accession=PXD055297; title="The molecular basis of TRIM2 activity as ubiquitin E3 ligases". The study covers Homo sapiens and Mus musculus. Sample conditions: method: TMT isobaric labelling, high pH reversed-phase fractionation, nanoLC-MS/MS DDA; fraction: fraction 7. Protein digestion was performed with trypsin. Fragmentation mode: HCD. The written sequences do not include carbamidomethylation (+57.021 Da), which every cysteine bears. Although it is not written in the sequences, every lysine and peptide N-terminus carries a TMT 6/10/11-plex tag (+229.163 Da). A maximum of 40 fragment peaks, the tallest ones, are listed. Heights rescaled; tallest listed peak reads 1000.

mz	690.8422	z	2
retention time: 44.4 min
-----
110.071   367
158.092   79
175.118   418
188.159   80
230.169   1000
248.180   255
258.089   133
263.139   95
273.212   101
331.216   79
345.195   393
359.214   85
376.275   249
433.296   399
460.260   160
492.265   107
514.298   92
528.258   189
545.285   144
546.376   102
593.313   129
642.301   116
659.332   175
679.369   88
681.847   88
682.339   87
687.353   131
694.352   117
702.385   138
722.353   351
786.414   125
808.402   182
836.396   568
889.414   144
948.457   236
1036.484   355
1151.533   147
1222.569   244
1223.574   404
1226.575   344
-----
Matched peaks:
| m/z | ion |
|---|---|
| 175.118 | y1 |
| 545.285 | y4 |
| 659.332 | y5 |
| 889.414 | y7 |
| 1036.484 | y8 |
| 345.195 | b1 |
| 492.265 | b2 |
| 593.313 | b3 |
| 722.353 | b4 |
| 836.396 | b5 |
| 158.092 | y1-17 |
| 528.258 | y4-17 |
| 642.301 | y5-17 |
| 808.402 | a5 |
| 230.169 | whole tag |
Best candidate: DFTENPCLR (99%)
Mods: only the fixed ones | Molecular formula: C56[13C]4H94N15[15N]O19S | Monoisotopic mass: 1379.6706 Da | Bonds covered: 6 of 8